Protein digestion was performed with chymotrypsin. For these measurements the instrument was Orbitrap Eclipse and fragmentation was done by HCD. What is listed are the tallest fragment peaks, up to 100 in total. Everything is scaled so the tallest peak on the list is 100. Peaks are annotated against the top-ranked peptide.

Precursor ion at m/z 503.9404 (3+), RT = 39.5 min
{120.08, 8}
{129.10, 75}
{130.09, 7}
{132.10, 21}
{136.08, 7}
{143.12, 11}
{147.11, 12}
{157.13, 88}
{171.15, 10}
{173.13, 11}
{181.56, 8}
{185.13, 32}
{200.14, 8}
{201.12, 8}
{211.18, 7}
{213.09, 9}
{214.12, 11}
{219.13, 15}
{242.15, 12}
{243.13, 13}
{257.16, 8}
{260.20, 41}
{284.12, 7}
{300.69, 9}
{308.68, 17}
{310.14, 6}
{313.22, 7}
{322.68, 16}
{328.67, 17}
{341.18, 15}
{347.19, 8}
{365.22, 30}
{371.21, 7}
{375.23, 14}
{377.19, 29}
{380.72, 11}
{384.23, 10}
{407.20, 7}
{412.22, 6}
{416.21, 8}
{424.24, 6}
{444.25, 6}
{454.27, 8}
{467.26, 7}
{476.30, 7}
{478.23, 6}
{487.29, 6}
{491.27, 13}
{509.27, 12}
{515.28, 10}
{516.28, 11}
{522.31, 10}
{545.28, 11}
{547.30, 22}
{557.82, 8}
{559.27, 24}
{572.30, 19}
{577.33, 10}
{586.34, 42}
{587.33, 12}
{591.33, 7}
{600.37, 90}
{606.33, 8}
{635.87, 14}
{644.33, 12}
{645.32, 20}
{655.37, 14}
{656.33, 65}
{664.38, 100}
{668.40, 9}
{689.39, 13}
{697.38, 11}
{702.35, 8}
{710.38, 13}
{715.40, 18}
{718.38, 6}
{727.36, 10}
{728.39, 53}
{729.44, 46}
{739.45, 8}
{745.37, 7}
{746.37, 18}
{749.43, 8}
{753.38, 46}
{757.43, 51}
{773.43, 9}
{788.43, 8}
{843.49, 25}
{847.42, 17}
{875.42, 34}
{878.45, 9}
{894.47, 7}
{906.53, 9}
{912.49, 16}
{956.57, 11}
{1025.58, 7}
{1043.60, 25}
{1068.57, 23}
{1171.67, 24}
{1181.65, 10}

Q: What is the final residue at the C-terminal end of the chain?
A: Glutamate (E)

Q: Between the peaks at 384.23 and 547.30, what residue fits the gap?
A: The gap comes to 163.07. The residue that fits is tyrosine (Y), residue mass 163.06.

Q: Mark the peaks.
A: 347.19 y3 +AKE, 559.27 y5 +PD, 656.33 y6 +P, 328.67 y6^2, 753.38 y7 +P, 377.19 y7^2, 384.23 b4, 547.30 b5 +Y, 322.68 b6^2 +P, 757.43 b7 +I, 143.12 a2, 200.14 a3, 729.44 a7, 136.08 immonium Y

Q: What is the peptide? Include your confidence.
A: AVGRYPIPPPDAKE, high

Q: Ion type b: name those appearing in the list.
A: b4, b5, b6 and b7.

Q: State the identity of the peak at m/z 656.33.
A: The peak at m/z 656.33 comes from y6, that is, the last 6 residues (PPDAKE), charge 1+.

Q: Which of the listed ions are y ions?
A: y3, y5, y6 and y7.

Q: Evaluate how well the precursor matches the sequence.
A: The calculated m/z is 503.9402, so the error is +0.4 ppm.